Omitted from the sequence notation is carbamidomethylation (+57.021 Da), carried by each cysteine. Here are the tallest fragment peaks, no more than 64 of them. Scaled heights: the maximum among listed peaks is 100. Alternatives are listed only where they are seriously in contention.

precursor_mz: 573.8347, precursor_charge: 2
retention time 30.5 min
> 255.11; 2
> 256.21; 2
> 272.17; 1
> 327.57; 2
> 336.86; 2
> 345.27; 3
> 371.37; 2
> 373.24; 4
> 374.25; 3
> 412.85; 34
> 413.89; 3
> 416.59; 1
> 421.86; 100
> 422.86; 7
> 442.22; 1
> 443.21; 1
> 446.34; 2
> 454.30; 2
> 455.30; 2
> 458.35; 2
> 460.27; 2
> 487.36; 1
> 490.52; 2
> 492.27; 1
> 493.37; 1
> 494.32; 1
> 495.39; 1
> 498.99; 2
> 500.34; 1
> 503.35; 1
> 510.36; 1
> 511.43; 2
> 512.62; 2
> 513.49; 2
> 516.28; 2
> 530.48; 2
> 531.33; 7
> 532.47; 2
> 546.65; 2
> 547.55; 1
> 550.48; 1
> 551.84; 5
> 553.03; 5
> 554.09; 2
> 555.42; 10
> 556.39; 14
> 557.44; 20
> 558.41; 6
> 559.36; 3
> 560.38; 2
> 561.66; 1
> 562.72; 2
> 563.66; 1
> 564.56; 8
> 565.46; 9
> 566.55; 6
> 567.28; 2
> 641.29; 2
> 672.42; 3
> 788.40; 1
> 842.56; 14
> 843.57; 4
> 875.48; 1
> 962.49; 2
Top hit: WTSVKASVLR (low)
Assignments:
| m/z | ion |
|---|---|
| 842.56 | y8-NH3 or b8-NH3 |
| 564.56 | prec-H2O++ |

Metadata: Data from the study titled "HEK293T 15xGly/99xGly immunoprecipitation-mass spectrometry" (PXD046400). Sample origin: Homo sapiens. Conditions of this sample: strain: HEK293T; material: cells; extract: anti-HA immunoprecipitate. Proteolysis was carried out with trypsin. Spectra were recorded on LTQ Orbitrap Elite using CID fragmentation. The fragment scans are low resolution (about ±0.5 m/z).